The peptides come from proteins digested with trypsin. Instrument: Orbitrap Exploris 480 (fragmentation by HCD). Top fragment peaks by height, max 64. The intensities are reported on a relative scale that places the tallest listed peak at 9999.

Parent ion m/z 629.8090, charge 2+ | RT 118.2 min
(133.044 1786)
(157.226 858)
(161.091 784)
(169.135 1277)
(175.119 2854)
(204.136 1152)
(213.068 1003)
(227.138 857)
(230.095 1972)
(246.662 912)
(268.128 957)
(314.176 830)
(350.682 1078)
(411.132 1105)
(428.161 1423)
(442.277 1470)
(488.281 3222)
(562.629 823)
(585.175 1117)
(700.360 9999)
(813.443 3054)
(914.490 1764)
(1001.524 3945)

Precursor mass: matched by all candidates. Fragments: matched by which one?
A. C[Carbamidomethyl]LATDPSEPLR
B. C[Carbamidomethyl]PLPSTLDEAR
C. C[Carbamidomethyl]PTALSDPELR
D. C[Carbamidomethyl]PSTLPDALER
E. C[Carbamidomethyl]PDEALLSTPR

Option D: C[Carbamidomethyl]PSTLPDALER. The matched b and y ions number 1 for A, 2 for B, 2 for C, 7 for D and 2 for E.

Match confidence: near certain, 99%
Annotated peaks:
a_1 133.044
y_1 175.119
a_2 230.095
y_6^2+ 350.682
b_4-H2O 428.161
y_4 488.281
y_6 700.360
y_7 813.443
y_8 914.490
y_9 1001.524